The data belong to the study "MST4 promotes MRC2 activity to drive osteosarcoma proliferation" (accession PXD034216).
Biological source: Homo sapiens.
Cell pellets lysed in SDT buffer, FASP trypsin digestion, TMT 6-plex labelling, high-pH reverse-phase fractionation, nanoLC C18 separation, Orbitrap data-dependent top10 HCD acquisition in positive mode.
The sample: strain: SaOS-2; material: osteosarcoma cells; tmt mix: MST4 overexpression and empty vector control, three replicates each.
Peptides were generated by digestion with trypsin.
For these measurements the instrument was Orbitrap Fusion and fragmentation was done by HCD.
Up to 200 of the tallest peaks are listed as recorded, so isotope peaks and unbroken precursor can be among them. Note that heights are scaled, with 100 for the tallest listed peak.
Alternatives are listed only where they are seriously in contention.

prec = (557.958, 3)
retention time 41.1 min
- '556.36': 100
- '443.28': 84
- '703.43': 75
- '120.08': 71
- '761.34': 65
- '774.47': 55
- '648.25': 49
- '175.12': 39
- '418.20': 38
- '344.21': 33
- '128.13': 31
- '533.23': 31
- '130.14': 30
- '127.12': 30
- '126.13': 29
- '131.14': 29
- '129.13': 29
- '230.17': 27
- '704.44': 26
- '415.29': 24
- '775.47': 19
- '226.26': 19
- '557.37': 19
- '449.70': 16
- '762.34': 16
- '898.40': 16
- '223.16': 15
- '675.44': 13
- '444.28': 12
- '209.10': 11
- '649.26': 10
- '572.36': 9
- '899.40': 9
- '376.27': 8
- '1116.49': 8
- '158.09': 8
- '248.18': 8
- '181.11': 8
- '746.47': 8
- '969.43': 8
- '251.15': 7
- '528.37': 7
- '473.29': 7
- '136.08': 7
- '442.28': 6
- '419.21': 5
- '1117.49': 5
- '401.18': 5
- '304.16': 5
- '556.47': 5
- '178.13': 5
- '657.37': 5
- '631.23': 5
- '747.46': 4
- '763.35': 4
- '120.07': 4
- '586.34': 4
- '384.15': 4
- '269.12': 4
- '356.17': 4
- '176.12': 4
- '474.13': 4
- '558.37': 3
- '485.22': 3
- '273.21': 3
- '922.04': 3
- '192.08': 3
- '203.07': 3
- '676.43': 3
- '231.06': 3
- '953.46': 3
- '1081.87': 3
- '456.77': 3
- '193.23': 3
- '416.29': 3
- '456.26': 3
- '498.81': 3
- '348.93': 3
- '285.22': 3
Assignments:
y1	175.12
y2	304.16
y3	418.20
y4	533.23
y5	648.25
y6	761.34
y7	898.40
y7++	449.70
y8	969.43
y8++	485.22
b1	344.21
b2	443.28
b4	703.43
b5	774.47
b6++	456.26
y1-NH3	158.09
y3-NH3	401.18
y5-NH3	631.23
a2	415.29
a3	528.37
a4	675.44
a5	746.47
internal AH-CO	181.11
internal DD-CO	203.07
internal AH	209.10
internal HL-CO	223.16
internal DD	231.06
internal HL	251.15
internal FAH	356.17
imm F	120.08
cleaved tag	230.17
reporter ion	126.13
reporter ion	127.12
reporter ion	128.13
reporter ion	129.13
reporter ion	130.14
reporter ion	131.14
y1 13C	176.12
a2 13C	416.29
y3 13C	419.21
b2 13C	444.28
b6++ 13C	456.77
y5 13C	649.26
b4 13C	704.44
y6 13C	762.34
b5 13C	775.47
y7 13C	899.40
Best match: (tmt)-NVLFAHLDDNER (confidence 99%)
Monoisotopic mass: 1670.8579 Da
Organism: Homo sapiens
Order not fixed by the main ion series: L3-F4